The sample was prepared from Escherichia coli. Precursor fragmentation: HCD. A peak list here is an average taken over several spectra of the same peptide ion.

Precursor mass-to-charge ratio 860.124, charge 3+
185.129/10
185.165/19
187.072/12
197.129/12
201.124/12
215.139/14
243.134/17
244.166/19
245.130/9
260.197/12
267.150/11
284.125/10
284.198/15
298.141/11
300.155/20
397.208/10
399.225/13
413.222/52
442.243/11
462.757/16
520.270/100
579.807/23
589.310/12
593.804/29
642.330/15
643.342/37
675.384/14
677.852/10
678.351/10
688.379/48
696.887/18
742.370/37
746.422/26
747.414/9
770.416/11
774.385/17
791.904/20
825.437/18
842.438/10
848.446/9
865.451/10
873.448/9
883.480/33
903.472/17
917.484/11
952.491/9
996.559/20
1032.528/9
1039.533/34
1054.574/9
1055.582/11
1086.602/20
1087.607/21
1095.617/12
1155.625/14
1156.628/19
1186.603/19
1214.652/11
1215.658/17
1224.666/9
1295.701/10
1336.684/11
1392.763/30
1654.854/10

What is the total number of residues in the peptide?
22 residues in total.

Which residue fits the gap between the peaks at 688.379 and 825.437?
Here the gap is 137.058, a match for histidine (H) with its residue mass of 137.059.

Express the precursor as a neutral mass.
(m/z − 1.00728) × 3 = 2577.350 Da.

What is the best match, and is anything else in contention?
GRDFIVHVDFPAEVIHAWQTLK
Confidence in the match: 99%

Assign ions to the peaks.
* 520.270 = b9 2+
* 413.222 = b7 2+
* 688.379 = b6
* 742.370 = b13 2+
* 1039.533 = b9
* 883.480 = y7
* 1392.763 = y12
* 593.804 = b10 2+
* 746.422 = y6
* 996.559 = y8
* 791.904 = b14 2+
* 300.155 = internal AEV
* 1186.603 = b10
* 825.437 = b7
* 696.887 = y12 2+
* 462.757 = b8 2+
* 642.330 = b11 2+
* 675.384 = y5
* 215.139 = internal TL
* 589.310 = b5
* 260.197 = y2
* 197.129 = internal TL-H2O
* 298.141 = internal PAE
* 1336.684 = b12-H2O
* 442.243 = y7 2+
* 770.416 = y13 2+
* 1295.701 = y11
* 678.351 = b12 2+ iso1
* 1654.854 = y14
* 397.208 = internal PAEV
* 677.852 = b12 2+
* 848.446 = b15 2+
* 245.130 = internal FP
* 747.414 = y6 iso1
* 1224.666 = y10
* 952.491 = b17 2+

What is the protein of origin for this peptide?
Protein YdcF (ydcF, P34209), residues 230 to 251.